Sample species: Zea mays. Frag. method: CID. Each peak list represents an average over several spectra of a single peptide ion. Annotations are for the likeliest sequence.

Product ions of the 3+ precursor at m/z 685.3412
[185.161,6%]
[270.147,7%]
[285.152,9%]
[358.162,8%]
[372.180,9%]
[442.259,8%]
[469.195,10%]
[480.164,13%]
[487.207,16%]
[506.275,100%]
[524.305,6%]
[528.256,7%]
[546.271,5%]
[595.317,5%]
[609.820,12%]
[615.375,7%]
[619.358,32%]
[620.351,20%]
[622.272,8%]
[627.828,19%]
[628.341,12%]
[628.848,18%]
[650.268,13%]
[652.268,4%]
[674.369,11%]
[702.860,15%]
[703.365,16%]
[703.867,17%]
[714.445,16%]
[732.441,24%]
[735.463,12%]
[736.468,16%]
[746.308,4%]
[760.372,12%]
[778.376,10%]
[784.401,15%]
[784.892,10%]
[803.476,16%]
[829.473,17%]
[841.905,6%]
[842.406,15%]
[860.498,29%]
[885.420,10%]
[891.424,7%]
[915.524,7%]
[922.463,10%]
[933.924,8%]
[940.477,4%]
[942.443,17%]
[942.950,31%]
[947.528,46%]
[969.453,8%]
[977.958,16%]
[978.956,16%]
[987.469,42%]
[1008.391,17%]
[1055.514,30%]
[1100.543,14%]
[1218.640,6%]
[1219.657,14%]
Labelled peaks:
  506.28 y4
  619.36 y5
  732.44 y6
  803.48 y7
  860.50 y8
  947.53 y9
  1218.64 y12
  609.82 y12++
  702.86 y13++
  841.91 y15++
  885.42 y16++
  942.44 y17++
  977.96 y18++
  285.15 b3
  372.18 b4
  487.21 b5
  650.27 b6
  1008.39 b9
  933.92 y17-NH3++
  969.45 y18-NH3++
  469.20 b5-H2O
  622.27 a6
  480.16 internal-NSDY
  620.35 y5 M+1
  703.37 y13++ M+1
  703.87 y13++ M+2
  942.95 y17++ M+1
Possible sequences:
1. VANSDYWGDVSGALLPHPR, secure, 99%
Molecular formula: C92H136N26O28; Theoretical neutral mass: 2053.0017 Da; Explained intensity: 57%; Bonds covered: 14 of 18; Order taken from the database: G8-D9, P16-R19